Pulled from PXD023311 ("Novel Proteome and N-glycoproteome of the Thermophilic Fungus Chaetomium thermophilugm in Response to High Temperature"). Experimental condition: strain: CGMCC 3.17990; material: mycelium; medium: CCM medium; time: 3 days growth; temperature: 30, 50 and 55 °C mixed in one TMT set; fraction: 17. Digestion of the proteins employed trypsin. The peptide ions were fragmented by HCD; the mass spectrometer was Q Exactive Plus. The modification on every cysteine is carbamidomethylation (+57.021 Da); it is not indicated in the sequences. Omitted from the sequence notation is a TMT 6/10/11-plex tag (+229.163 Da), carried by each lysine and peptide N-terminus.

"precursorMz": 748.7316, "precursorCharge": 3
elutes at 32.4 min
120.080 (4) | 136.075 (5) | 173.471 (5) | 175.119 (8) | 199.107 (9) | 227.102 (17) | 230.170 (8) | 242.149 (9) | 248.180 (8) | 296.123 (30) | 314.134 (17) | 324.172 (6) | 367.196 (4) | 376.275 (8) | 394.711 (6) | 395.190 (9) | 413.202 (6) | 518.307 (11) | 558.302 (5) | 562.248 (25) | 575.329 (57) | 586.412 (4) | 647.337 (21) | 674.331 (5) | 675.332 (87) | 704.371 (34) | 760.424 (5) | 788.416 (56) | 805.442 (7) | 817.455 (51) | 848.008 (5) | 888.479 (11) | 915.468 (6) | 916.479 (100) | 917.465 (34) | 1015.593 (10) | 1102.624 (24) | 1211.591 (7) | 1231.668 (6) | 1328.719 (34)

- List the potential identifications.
  1. DCGILQPESVVLEGPVFR (0.99)

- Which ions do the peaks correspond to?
  916.479 b6
675.332 b4
575.329 y5
788.416 b5
817.455 y7
704.371 y6
1328.719 y12
296.123 int. PES-H2O
562.248 b3
1102.624 y10
647.337 a4
227.102 int. PE
314.134 int. PES
888.479 a6
518.307 y4
1015.593 y9
242.149 int. LQ
199.107 int. PE-CO
175.119 y1
230.170 intact tag
1211.591 b9-H2O
1231.668 y11
413.202 int. PESV
558.302 y5-NH3
760.424 a5
120.080 immonium F

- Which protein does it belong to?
  Calcium-transporting ATPase (CTHT_0042900, G0SAN4, Chaetomium thermophilum), residues 849 to 866.